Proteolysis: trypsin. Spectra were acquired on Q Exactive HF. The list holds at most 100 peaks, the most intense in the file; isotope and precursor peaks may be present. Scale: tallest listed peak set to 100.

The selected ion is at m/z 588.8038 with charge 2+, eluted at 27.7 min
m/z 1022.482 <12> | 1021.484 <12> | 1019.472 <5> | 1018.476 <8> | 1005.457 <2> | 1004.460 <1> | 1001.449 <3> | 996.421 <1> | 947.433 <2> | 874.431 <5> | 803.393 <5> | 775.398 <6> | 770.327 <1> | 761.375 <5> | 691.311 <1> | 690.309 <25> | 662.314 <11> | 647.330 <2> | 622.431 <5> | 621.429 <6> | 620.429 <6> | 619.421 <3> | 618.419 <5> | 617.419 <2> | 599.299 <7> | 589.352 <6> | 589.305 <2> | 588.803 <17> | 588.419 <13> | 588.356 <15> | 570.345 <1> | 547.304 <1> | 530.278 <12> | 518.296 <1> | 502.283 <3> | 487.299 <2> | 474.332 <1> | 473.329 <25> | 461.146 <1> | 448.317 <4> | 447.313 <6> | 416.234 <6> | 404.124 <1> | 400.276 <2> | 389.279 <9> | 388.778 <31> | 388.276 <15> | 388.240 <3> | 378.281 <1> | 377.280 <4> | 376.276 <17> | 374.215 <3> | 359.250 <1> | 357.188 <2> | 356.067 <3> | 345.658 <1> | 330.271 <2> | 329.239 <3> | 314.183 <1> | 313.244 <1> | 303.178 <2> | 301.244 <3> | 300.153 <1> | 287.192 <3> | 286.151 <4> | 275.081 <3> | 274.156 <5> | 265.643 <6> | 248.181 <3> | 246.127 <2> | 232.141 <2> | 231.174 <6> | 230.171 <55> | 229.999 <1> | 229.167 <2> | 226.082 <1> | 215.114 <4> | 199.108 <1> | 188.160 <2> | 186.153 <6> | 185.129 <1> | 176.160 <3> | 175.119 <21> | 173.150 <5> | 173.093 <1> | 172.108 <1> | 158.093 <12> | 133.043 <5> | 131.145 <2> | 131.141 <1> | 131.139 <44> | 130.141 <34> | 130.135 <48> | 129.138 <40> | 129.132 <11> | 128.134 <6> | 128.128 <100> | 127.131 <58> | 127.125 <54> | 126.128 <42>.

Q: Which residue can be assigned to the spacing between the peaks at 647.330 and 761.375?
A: The gap is 114.045, which matches asparagine (N), residue mass 114.043.

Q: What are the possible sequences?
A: [+229.1629]-GENC[+57.0215]IAAGR, 99%

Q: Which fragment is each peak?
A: 126.128 -> reporter, 127.125 -> reporter, 127.131 -> reporter, 128.128 -> reporter, 128.134 -> reporter, 129.132 -> reporter, 129.138 -> reporter, 130.135 -> reporter, 130.141 -> reporter, 131.139 -> reporter, 131.141 -> reporter, 131.145 -> reporter, 133.043 -> Imm-C(cam), 158.093 -> y1-17, 175.119 -> y1, 215.114 -> y2-17, 230.171 -> whole tag, 231.174 -> whole tag iso1, 232.141 -> y2, 286.151 -> y3-17, 287.192 -> b1, 303.178 -> y3, 357.188 -> y4-17, 374.215 -> y4, 388.240 -> a2, 404.124 -> int ENC[+57.0215], 416.234 -> b2, 487.299 -> y5, 502.283 -> a3, 530.278 -> b3, 588.803 -> precursor^2, 589.305 -> precursor^2 iso1, 647.330 -> y6, 662.314 -> a4, 690.309 -> b4, 691.311 -> b4 iso1, 761.375 -> y7, 775.398 -> a5, 803.393 -> b5, 874.431 -> b6

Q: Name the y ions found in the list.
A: y1, y2, y3, y4, y5, y6 and y7.

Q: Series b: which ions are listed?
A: b1, b2, b3, b4, b5 and b6.

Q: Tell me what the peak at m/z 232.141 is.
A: Peak at m/z 232.141, assigned y2: the last 2 residues (GR), charge 1+.

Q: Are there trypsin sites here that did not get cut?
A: Count: 0.